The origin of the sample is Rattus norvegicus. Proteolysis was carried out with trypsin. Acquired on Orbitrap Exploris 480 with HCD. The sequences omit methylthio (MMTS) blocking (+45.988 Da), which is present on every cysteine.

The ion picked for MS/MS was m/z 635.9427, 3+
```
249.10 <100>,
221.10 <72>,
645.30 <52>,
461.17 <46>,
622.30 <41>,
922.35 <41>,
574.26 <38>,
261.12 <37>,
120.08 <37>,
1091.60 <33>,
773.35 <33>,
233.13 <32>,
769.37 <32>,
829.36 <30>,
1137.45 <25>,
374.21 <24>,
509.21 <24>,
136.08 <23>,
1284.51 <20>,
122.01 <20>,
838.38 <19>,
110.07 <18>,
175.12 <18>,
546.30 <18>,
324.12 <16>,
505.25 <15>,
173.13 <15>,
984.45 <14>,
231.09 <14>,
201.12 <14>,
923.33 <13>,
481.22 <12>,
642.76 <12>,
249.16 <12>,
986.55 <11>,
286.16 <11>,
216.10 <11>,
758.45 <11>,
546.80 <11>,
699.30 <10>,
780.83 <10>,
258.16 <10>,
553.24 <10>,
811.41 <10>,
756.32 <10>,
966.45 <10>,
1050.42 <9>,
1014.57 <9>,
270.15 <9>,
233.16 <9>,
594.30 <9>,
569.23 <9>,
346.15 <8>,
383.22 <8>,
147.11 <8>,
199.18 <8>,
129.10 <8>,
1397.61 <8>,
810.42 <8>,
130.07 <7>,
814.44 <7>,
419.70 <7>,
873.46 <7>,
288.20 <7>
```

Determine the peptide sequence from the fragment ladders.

Precursor record: m/z 635.9427 | charge 3+ | neutral mass 1904.806 Da.

y ladder as read from the C-terminus, with water plus a proton (19.018) as the base:
y1 175.12: +156.10 = R
y2 324.12: +149.00 = C(+45.99)
y3 461.17: +137.05 = H
y4 574.26: +113.09 = L/I
y5 645.30: +71.04 = A
y6 773.35: +128.05 = Q
y7 922.35: +149.00 = C(+45.99)
y9 1137.45: +215.10 = tentatively N + T, or Q + S, order unknown
y10 1284.51: +147.06 = F
Last y ion to whole peptide (MH+): 621.30 = a gap (residues unknown)

b ions read from the N-terminal end; the starting point is a proton (1.007):
b2 249.10: +248.09 = tentatively M(+15.99) + T, order unknown
b3 346.15: +97.05 = P
b4 509.21: +163.06 = Y
b5 622.30: +113.09 = L/I
b6 769.37: +147.07 = F
b8 984.45: +215.08 = tentatively N + T, or Q + S, order unknown

Putting the steps together: <248.09>PYLF<215.08>CQALHCR. This is not a full sequence. I and L are not distinguished.

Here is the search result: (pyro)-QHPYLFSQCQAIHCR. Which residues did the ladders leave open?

- (pyro)-QH: calculated 248.091, observed 248.09
- SQ: calculated 215.091, observed 215.08
Calculated mass 1904.794 Da; observed 1904.806 Da.

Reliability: 99%
Peak assignments:
- imm H, 110.07
- imm F, 120.08
- imm Y, 136.08
- y1, 175.12
- internal SQ, 216.10
- a2, 221.10
- y3 2+, 231.09
- internal PY-CO, 233.13
- b2, 249.10
- internal PY, 261.12
- y2, 324.12
- b3, 346.15
- internal PYL, 374.21
- b7-H2O 2+, 419.70
- y3, 461.17
- a4, 481.22
- b4, 509.21
- y13 3+, 553.24
- y9 2+, 569.23
- y4, 574.26
- a5, 594.30
- b5, 622.30
- y10 2+, 642.76
- y5, 645.30
- y11 2+, 699.30
- y6-NH3, 756.32
- b6, 769.37
- y6, 773.35
- y12 2+, 780.83
- y13 2+, 829.36
- b7-H2O, 838.38
- y7, 922.35
- b8-H2O, 966.45
- b8, 984.45
- y9, 1137.45
- y10, 1284.51